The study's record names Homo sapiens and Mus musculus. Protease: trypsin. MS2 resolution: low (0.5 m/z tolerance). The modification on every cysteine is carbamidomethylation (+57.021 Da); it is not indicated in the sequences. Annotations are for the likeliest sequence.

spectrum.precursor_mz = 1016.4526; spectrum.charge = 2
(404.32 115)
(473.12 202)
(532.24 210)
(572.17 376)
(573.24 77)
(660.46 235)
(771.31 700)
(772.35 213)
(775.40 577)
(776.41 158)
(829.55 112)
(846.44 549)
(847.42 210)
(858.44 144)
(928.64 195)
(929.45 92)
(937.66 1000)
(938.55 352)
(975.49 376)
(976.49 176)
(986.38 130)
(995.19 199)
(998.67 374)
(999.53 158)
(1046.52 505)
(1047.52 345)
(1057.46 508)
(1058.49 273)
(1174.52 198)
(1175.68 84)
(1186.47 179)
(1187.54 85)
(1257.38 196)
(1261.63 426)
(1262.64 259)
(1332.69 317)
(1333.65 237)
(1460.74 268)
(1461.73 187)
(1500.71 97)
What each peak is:
ion	m/z
y_17 2+	937.66
b_7	771.31
y_6	775.40
y_7	846.44
b_10	1057.46
y_9	1046.52
y_11	1261.63
b_5	572.17
y_8	975.49
y_9 isotope	1047.52
y_12	1332.69
b_10 isotope	1058.49
y_13	1460.74
y_11 isotope	1262.64
y_12 isotope	1333.65
y_5	660.46
b_7 isotope	772.35
y_4	532.24
y_7 isotope	847.42
b_4	473.12
y_10	1174.52
y_17-H2O 2+	928.64
y_13 isotope	1461.73
b_11	1186.47
y_8 isotope	976.49
y_6 isotope	776.41
b_8	858.44
b_9	986.38
y_3	404.32
b_14	1500.71
b_11 isotope	1187.54
y_10 isotope	1175.68
b_5 isotope	573.24
Call: (+43.01)-DAQDVQASQAEADQQQTR, probability 0.90
Elemental formula: C78H126N28O36 | Intensity explained: 87% | Bonds covered: 13 of 17 | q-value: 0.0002 | Source protein: Ribosome-binding protein 1 (RRBP1, Q9P2E9) | Location: 971-988 | Precursor neutral mass: 2030.891 Da | Residues the ladder does not order: A2-D4, Q16-R18